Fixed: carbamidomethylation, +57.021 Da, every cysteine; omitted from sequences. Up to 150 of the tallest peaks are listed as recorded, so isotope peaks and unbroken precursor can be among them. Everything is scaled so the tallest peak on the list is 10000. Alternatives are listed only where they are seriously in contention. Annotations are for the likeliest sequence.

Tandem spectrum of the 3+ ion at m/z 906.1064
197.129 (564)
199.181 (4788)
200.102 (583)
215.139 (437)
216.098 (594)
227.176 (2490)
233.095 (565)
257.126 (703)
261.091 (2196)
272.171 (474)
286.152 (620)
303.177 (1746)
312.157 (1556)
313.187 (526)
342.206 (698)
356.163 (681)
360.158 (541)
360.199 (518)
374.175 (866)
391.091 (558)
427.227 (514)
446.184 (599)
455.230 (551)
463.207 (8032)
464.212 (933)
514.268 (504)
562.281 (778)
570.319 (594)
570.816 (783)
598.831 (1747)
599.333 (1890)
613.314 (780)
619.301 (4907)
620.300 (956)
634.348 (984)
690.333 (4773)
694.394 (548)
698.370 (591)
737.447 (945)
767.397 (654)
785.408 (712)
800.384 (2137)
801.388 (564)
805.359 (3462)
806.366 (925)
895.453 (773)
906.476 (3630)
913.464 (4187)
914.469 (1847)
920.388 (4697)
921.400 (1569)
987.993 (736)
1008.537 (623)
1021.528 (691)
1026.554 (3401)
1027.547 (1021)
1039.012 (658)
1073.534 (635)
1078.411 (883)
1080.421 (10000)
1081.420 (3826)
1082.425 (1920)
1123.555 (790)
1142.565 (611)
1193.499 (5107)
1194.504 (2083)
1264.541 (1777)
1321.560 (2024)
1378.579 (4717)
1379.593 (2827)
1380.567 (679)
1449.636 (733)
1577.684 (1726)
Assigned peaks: 199.181 is a2 | 200.102 is int GAA | 227.176 is b2 | 257.126 is int GAAG | 286.152 is y2-NH3 | 303.177 is y2 | 313.187 is int IGAA | 342.206 is b3 | 391.091 is int CDD | 446.184 is y3-NH3 | 463.207 is y3 | 464.212 is y3 iso1 | 562.281 is y4 | 613.314 is b6 | 619.301 is y5 | 620.300 is y5 iso1 | 690.333 is y6 | 767.397 is b8-H2O | 785.408 is b8 | 805.359 is y7 | 806.366 is y7 iso1 | 895.453 is b10-H2O | 913.464 is b10 | 914.469 is b10 iso1 | 920.388 is y8 | 921.400 is y8 iso1 | 1008.537 is b11-H2O | 1026.554 is b11 | 1080.421 is y9 | 1081.420 is y9 iso1 | 1082.425 is y9 iso2 | 1193.499 is y10 | 1194.504 is y10 iso1 | 1264.541 is y11 | 1321.560 is y12 | 1378.579 is y13 | 1379.593 is y13 iso1 | 1449.636 is y14 | 1577.684 is y16
Ranked matches:
  IIDGDVATGALIGAAGGALCDDAGVCQR [firm, 99%]
Formula: C111H186N34O41S2
Monoisotopic mass: 2715.2956 Da
Precursor error: +0.6 ppm
Explained intensity: 75%
Cleavages seen: 20 of 27
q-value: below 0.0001
From protein: Uncharacterized protein (Pden_3685, A1B8A8)
Location: 52-79
Protein's organism: Paracoccus denitrificans

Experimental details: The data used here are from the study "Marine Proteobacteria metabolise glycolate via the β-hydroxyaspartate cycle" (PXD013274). The sample derives from Paracoccus denitrificans PD1222. Conditions of this sample: strain: PD1222; material: cells; time: mid-exponential phase; extract: SDS lysate, tryptic peptides (SP3). Enzymatic digestion was performed using trypsin. The instrument in this experiment was Q Exactive.